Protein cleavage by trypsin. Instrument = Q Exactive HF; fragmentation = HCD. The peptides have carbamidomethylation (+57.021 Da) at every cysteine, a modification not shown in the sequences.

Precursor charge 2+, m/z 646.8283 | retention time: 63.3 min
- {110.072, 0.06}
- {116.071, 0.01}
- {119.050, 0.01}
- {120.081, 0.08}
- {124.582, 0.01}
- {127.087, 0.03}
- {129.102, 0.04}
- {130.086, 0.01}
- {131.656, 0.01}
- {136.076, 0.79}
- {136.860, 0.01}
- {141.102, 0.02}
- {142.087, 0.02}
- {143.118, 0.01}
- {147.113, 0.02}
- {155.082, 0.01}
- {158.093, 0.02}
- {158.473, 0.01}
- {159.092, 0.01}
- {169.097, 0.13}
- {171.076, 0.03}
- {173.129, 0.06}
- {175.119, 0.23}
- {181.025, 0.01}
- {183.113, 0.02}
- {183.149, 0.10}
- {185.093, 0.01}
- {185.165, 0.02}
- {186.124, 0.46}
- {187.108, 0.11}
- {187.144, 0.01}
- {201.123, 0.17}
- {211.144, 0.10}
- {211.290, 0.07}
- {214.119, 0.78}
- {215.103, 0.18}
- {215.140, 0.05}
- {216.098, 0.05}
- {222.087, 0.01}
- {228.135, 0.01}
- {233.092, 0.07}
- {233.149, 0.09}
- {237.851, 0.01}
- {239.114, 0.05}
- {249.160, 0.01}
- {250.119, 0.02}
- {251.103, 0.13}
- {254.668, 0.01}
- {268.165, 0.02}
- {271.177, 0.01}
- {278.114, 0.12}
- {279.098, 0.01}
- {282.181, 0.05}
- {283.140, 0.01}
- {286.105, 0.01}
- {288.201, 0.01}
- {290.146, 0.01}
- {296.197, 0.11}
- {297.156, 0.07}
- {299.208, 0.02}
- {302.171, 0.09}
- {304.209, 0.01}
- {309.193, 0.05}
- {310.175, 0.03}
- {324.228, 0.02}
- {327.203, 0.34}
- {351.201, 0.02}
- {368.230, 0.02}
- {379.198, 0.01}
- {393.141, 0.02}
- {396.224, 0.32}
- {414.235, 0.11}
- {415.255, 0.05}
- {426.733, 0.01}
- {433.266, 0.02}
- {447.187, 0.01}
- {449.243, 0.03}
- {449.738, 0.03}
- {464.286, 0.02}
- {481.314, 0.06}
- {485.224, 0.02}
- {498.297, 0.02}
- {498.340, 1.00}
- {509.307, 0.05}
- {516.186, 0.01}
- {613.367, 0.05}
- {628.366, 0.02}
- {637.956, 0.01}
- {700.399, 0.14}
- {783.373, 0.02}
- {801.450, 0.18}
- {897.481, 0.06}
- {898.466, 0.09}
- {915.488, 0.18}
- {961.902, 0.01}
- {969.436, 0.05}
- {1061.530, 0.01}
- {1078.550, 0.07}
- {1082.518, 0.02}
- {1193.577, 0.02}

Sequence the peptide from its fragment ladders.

The precursor ion at m/z 646.8283 carries charge 2+, so its neutral mass is 1291.642 Da.

y ladder, starting at 19.018 for water plus a proton, read from the C-terminus:
y1 175.119: +156.101 = R
y2 288.201: +113.082 = L/I
y4 498.340: +210.139 = possibly L/I + P (order not shown)
y5 613.367: +115.027 = D
y6 700.399: +87.032 = S
y7 801.450: +101.051 = T
y8 915.488: +114.038 = N
y9 1078.550: +163.062 = Y
y10 1193.577: +115.027 = D
Last y ion to MH+: 99.07 = V

Partial sequence: VDYNTSD[210.139 Da]LR. Each L may be isoleucine.

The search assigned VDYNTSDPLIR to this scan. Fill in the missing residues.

PL weighs 210.137, for the gap of 210.139.
Its calculated mass is 1291.641 Da, and the precursor gives 1291.642.

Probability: 0.99
Peak identities: 498.340 [y4] | 136.076 [immonium Y] | 175.119 [y1] | 215.103 [b2] | 915.488 [y8] | 801.450 [y7] | 700.399 [y6] | 251.103 [int. DY-CO] | 278.114 [int. YN] | 187.108 [a2] | 183.149 [int. PL-CO] | 211.144 [int. PL] | 898.466 [y8-NH3] | 1078.550 [y9] | 481.314 [y4-NH3] | 897.481 [y8-H2O] | 613.367 [y5] | 216.098 [int. NT] | 449.738 [y8-NH3²⁺] | 449.243 [y8-H2O²⁺] | 324.228 [int. PLI] | 250.119 [int. YN-CO] | 1193.577 [y10] | 158.093 [y1-NH3] | 393.141 [int. DYN] | 288.201 [y2] | 279.098 [int. DY] | 1061.530 [y9-NH3] | 271.177 [y2-NH3]